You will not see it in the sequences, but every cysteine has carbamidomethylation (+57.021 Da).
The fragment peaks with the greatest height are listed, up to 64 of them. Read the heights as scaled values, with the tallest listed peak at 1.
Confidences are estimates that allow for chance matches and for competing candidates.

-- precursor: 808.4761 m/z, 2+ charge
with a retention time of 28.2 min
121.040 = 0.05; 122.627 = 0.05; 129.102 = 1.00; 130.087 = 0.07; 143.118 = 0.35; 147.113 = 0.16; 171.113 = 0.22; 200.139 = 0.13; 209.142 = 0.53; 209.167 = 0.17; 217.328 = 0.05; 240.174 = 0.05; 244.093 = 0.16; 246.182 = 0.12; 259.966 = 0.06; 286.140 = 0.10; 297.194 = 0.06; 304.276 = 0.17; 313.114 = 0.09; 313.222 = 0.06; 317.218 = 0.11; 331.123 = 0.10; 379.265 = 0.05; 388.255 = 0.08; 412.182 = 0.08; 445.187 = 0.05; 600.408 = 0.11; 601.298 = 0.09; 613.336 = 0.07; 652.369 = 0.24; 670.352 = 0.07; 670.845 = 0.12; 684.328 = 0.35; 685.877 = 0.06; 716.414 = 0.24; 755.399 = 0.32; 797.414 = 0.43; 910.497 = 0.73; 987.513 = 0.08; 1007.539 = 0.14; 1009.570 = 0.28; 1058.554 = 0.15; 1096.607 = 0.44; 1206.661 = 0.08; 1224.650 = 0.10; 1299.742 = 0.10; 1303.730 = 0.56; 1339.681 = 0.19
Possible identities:
1) LAKPAKYEDIVAAVK - secure, 99%
Theoretical neutral mass: 1614.9345 Da | Share of listed intensity explained: 35% | Backbone bonds with an ion: 9 of 14 | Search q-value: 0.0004
Fragment ions: y1+ 147.113 | y2+ 246.182 | y3+ 317.218 | y4+ 388.255 | y6+ 600.408 | y9+ 1007.539 | y11+ 1206.661 | y12+ 1303.730 | y12++ 652.369 | y13++ 716.414 | b3+ 313.222 | b12+ 1299.742 | b13++ 685.877 | y1-H2O+ 129.102 | y1-NH3+ 130.087 | int(AKP) 297.194

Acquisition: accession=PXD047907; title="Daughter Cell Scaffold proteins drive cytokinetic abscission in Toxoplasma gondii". Organism of origin: Toxoplasma gondii GT1. Conditions of this sample: material: tachyzoites. Cleavage enzyme: trypsin. Instrument used: Q Exactive.